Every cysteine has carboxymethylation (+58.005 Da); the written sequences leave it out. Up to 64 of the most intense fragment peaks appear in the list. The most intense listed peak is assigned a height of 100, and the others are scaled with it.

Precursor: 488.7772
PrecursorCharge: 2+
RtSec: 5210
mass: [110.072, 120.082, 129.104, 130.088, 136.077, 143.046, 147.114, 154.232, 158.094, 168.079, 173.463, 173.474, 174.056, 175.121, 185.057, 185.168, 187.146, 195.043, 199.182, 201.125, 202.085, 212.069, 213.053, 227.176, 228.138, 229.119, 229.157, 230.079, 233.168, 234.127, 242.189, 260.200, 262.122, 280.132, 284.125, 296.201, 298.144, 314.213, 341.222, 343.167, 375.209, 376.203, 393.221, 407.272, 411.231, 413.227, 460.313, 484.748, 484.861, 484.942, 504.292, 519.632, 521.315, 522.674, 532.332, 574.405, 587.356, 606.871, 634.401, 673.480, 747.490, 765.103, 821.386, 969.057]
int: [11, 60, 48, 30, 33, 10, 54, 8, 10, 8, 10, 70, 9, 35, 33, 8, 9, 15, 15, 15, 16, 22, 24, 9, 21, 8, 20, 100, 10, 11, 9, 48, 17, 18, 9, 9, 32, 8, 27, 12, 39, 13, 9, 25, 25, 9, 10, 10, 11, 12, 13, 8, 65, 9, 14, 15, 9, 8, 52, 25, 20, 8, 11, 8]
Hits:
1) DNLINFLK: very strong
Modifications: none | Theoretical neutral mass: 975.5389 Da | Bond coverage: 6 of 7 | Organism: Sus scrofa | Order taken from the database: D1-N2
Assignments: 230.079 b2, 521.315 y4, 120.082 imm. F, 147.114 y1, 634.401 y5, 260.200 y2, 129.104 y1-H2O, 375.209 INF internal, 130.088 y1-NH3, 341.222 NLI internal, 407.272 y3, 213.053 b2-NH3, 212.069 b2-H2O, 747.490 y6, 202.085 a2, 504.292 y4-NH3, 343.167 b3, 242.189 y2-H2O

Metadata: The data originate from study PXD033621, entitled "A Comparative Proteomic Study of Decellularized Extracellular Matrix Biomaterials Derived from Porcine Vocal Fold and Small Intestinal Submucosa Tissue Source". The sample under study is from Sus scrofa. The sample: material: small intestinal submucosa; treatment: decellularized (commercial). The digest was prepared with trypsin. MS used: Orbitrap Fusion.